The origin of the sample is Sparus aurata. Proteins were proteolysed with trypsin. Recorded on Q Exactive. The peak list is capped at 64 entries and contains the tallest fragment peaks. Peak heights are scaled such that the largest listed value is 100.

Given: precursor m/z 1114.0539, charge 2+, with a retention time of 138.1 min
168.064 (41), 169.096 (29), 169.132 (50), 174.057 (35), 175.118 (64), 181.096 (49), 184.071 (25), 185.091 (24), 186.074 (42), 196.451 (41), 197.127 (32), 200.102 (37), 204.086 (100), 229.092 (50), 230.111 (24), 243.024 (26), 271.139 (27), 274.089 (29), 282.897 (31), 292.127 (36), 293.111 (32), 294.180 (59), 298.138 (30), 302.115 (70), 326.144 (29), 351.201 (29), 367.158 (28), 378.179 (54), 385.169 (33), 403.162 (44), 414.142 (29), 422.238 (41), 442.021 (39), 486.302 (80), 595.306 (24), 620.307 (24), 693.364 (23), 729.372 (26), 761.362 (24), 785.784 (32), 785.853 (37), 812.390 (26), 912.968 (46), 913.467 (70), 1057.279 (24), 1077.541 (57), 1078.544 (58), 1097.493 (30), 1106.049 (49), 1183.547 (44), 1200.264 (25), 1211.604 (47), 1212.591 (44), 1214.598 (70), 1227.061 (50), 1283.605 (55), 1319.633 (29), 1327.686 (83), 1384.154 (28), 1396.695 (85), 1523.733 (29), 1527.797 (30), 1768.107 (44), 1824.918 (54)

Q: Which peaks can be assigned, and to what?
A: y11+ at 1327.69; y4+ at 486.30; b2+ at 302.12; y10+ at 1214.60; y16++ isotope at 913.47; y1+ at 175.12; y9+ isotope at 1078.54; y9+ at 1077.54; y16+ at 1824.92; y16++ at 912.97; b3+ at 403.16; b1+ at 174.06; int PAES at 385.17; y13+ at 1527.80; int PAE at 298.14

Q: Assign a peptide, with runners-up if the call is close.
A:
1) [+42.0106]-MQTPAESILHSGYFHPTLR	high